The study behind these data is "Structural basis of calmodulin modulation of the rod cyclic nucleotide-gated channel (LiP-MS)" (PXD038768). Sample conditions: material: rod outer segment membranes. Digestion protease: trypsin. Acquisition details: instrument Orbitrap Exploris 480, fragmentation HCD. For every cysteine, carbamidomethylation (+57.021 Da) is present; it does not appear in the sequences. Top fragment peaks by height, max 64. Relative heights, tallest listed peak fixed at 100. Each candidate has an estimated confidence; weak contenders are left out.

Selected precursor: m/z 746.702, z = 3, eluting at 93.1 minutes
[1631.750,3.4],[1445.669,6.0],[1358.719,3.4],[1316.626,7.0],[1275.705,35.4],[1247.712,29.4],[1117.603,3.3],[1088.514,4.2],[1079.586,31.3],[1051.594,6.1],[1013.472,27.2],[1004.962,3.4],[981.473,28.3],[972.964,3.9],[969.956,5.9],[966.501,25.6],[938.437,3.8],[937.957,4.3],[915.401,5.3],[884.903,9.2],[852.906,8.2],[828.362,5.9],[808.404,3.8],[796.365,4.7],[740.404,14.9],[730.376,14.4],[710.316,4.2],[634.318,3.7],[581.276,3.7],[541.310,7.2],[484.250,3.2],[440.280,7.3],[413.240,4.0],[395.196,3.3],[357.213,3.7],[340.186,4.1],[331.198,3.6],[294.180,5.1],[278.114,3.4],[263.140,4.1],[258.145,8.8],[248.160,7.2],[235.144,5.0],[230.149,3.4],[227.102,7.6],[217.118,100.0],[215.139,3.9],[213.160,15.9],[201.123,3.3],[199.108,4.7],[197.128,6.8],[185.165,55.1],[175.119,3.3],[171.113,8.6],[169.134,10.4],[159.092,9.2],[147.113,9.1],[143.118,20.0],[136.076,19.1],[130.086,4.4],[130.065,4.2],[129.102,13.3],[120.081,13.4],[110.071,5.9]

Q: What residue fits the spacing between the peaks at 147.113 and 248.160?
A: They sit 101.047 apart, and that matches threonine (T) (residue mass 101.048).

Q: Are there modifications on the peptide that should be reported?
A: Modified: yes (oxidation on M17).

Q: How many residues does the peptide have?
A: It contains 19 residues.

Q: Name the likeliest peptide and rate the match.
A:
1. VISGILTQGRCDIDEWM(ox)TK (0.99)

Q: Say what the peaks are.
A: {"185.165": "a(2)", "981.473": "y(17)-CH4SO^2", "1013.472": "y(17)^2", "213.160": "b(2)", "129.102": "y(1)-H2O", "884.903": "y(14)^2", "159.092": "imm(W)", "147.113": "y(1)", "258.145": "int ISG", "852.906": "y(14)-CH4SO^2", "248.160": "y(2)", "969.956": "y(16)^2", "828.362": "y(13)^2", "796.365": "y(13)-CH4SO^2", "130.086": "y(1)-NH3", "937.957": "y(16)-CH4SO^2", "710.316": "y(5)", "938.437": "y(7)", "357.213": "b(4)", "581.276": "y(4)", "331.198": "y(3)-CH4SO", "1004.962": "y(17)-NH3^2", "230.149": "y(2)-H2O", "395.196": "y(3)"}

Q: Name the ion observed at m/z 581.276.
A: m/z 581.276: y(4), the last 4 residues (WMTK), charge 1+.